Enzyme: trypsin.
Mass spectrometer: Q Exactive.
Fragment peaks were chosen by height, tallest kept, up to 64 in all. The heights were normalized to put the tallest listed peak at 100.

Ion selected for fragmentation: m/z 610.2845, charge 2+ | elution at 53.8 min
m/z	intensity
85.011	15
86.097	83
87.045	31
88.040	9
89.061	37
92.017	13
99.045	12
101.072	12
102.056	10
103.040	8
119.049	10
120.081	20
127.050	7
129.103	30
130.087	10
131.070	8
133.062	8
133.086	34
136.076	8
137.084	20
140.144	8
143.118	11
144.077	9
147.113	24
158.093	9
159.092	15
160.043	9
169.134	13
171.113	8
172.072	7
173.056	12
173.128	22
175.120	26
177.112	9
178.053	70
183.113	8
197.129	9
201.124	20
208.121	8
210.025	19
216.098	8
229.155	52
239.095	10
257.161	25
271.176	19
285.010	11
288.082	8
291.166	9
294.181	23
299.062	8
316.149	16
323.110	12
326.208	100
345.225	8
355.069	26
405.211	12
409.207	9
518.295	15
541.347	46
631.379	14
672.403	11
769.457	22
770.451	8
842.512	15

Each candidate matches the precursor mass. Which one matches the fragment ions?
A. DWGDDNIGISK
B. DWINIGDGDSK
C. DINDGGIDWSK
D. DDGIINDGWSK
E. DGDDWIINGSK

E.

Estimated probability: 99%
Identified fragments: {"L/I immonium": 86.097, "y1-H2O": 129.103, "y1": 147.113, "W immonium": 159.092, "y5": 518.295, "y6": 631.379, "y4": 405.211, "b2": 173.056, "y1-NH3": 130.087, "a1": 88.040, "y3": 291.166, "b3": 288.082}